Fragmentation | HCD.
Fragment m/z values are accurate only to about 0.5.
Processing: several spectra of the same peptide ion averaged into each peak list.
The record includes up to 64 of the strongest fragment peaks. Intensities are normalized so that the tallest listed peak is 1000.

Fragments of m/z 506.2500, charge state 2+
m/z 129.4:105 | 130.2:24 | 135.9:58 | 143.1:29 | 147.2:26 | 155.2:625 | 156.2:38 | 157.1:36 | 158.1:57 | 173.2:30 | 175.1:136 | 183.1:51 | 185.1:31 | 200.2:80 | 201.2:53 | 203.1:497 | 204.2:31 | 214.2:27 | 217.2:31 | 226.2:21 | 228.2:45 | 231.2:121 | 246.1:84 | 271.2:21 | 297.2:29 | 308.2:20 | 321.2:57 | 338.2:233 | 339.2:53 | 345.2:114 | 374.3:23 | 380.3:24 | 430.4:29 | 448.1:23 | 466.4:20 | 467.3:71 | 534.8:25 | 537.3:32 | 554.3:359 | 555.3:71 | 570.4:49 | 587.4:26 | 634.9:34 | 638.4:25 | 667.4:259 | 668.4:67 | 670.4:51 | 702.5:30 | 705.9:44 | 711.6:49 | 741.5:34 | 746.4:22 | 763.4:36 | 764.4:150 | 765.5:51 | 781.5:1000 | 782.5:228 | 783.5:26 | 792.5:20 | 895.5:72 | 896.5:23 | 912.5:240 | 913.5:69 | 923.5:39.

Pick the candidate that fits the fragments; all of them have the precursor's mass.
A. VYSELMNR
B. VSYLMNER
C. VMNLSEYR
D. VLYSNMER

Answer: C
Matched b and y ion counts: 2 for A, 2 for B, 9 for C and 2 for D.

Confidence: 0.99
Marked peaks: 175.1 -> y1+; 203.1 -> a2+; 231.2 -> b2+; 321.2 -> y2-NH3+; 338.2 -> y2+; 345.2 -> b3+; 467.3 -> y3+; 537.3 -> y4-NH3+; 554.3 -> y4+; 555.3 -> y4+ 13C; 667.4 -> y5+; 668.4 -> y5+ 13C; 763.4 -> y6-H2O+; 764.4 -> y6-NH3+; 765.5 -> y6-NH3+ 13C; 781.5 -> y6+; 782.5 -> y6+ 13C; 895.5 -> y7-NH3+; 896.5 -> y7-NH3+ 13C; 912.5 -> y7+; 913.5 -> y7+ 13C